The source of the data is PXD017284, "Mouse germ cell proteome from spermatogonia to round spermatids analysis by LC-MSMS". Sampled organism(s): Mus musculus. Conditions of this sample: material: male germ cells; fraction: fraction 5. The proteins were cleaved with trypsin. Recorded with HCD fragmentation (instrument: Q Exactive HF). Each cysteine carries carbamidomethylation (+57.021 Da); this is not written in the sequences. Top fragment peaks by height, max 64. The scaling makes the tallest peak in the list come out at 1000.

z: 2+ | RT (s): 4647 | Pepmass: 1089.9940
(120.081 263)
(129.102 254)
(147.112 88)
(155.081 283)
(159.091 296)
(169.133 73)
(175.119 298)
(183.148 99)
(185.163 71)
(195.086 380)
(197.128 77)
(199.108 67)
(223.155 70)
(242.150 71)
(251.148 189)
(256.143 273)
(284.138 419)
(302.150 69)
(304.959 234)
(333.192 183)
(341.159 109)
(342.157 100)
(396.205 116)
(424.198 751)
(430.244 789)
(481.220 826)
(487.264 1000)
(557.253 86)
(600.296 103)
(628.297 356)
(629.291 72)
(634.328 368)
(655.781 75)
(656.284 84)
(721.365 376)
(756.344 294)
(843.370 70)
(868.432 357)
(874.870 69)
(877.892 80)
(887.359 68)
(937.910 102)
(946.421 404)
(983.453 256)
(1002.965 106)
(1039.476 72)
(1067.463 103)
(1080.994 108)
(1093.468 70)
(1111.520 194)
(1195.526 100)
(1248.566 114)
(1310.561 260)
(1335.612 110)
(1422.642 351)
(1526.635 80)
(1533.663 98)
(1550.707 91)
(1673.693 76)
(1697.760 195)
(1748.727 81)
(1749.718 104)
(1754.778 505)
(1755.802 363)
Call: (carb)-MIHGFQSSHQDFSFGPWK (confidence 0.55)
Peak annotations: y4 487.264, y3 430.244, y15 1754.778, PW internal 284.138, y16++ 946.421, HG internal 195.086, y6 721.365, y5 634.328, y7 868.432, y12 1422.642, imm. W 159.091, GP internal 155.081, PW-CO internal 256.143, imm. F 120.081, y8 983.453, y1-H2O 129.102, y14 1697.760, y9 1111.520, IH internal 251.148, y2 333.192, y10 1248.566, y11 1335.612, GPW internal 341.159, parent-H2O++ 1080.994, y17++ 1002.965, b15 1749.718, y16-NH3++ 937.910, HGF internal 342.157, y13-NH3 1533.663, y13 1550.707, y1 147.112, b11++ 656.284, y15++ 877.892, b5 629.291, IH-CO internal 223.155, FGP internal 302.150